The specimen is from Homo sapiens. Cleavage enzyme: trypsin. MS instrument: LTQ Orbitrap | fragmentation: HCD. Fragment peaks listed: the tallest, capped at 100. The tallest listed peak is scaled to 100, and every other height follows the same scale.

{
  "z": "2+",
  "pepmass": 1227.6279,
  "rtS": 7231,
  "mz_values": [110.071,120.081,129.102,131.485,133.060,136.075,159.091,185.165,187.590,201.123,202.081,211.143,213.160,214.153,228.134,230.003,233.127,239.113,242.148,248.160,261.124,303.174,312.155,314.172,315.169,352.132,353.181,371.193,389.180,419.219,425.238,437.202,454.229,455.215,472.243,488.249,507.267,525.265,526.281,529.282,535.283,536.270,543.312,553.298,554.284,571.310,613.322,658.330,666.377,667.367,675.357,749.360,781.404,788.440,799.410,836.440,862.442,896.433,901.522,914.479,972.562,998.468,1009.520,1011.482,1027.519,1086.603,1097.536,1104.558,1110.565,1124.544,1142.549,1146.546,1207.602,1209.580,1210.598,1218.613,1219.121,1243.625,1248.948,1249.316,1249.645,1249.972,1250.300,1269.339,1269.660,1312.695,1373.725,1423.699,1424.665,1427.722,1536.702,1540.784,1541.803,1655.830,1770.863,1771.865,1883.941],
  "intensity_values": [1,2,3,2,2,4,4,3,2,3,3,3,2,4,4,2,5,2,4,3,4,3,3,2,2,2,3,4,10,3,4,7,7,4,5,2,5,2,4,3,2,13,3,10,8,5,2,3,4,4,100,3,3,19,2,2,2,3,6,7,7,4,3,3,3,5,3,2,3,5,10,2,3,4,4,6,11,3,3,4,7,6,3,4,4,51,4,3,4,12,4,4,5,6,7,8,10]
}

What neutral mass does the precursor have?
It is 2453.241 Da, since (m/z − 1.00728) × 2 gives that value.

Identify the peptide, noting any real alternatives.
QLETVLDDLDPENALLPAGFRQ
Reliability: firm, 99%
Not ruled out: nothing close

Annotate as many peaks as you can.
y6 at 675.357; y12 at 1312.695; y7 at 788.440; y13 at 1427.722; p-NH3++ at 1219.121; b5-H2O at 553.298; y17 at 1883.941; b10 at 1142.549; b5-NH3 at 554.284; y16 isotope at 1771.865; y9 at 972.562; b4-H2O at 454.229; y16 at 1770.863; y8 at 901.522; p-H2O++ at 1218.613; y15 at 1655.830; y4 at 507.267; b5 at 571.310; y10 at 1086.603; b4 at 472.243; b10-H2O at 1124.544; b4-NH3 at 455.215; a2 at 214.153; b2 at 242.148; b6-NH3 at 667.367; b6-H2O at 666.377; b14-NH3 at 1536.702; b3 at 371.193; y14 at 1540.784; internal VL-CO at 185.165; b3-H2O at 353.181; internal LP at 211.143; b7-H2O at 781.404; b9 at 1027.519; b8-H2O at 896.433; b9-H2O at 1009.520; y6-NH3 at 658.330; a5 at 543.312; internal PAGFR at 529.282; y2 at 303.174; internal TV at 201.123; internal VL at 213.160; immonium F at 120.081; b7 at 799.410; internal PENAL at 525.265

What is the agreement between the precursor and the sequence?
Calculated m/z 1227.6292 implies an error of -1.0 ppm.

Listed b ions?
b2, b3, b4, b5, b7, b9 and b10.

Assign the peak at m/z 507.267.
Ion: y4. m/z: 507.267. Corresponds to the last 4 residues (GFRQ), charge 1+.